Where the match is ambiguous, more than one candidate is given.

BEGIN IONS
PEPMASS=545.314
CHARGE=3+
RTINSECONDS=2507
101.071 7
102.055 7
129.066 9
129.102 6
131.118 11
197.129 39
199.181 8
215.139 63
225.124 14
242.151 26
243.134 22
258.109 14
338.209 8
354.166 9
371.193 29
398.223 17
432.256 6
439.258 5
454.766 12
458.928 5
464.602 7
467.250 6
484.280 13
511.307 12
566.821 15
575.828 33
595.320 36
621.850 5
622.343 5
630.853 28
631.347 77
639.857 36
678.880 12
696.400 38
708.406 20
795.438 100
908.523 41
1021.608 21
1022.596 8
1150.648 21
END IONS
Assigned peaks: 432.256 y3 +REK | 595.320 y4 +Y | 708.406 y5 +I | 795.438 y6 +S | 398.223 y6^2 | 908.523 y7 +I | 454.766 y7^2 | 1021.608 y8 +L | 511.307 y8^2 | 1150.648 y9 +E | 575.828 y9^2 | 639.857 y10^2 +Q | 696.400 y11^2 +L | 464.602 y11^3 | 243.134 b2 +EI | 484.280 b4 +LQ | 129.102 y1-H2O | 566.821 y9-H2O^2 | 630.853 y10-H2O^2 | 631.347 y10-NH3^2 | 225.124 b2-H2O | 338.209 b3-H2O | 467.250 b4-NH3 | 102.055 a1 | 215.139 a2 | 242.151 int LQ | 258.109 int QE | 371.193 int LQE | 101.071 imm. Q
Suggested sequence: EILQELISIYREK (firm)
Explained intensity: 86% | Bonds covered: 9 of 12 | Protein's organism: Methanococcus maripaludis | Observed mass: 1632.920 Da | Order not fixed by the main ion series: E1-I2, R11-K13

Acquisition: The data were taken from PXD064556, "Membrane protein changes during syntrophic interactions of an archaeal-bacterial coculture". Organisms in this study: Nitratidesulfovibrio vulgaris str. Hildenborough and Methanococcus maripaludis S2. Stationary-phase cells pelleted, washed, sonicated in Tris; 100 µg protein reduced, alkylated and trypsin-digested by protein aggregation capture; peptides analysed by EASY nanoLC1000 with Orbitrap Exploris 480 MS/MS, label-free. Sample details: treatment: monoculture; material: whole cells; medium: CCMA medium, anaerobic, 37 °C; time: stationary phase. Peptides were produced with trypsin as the protease. Data were collected with HCD fragmentation on Orbitrap Exploris 480.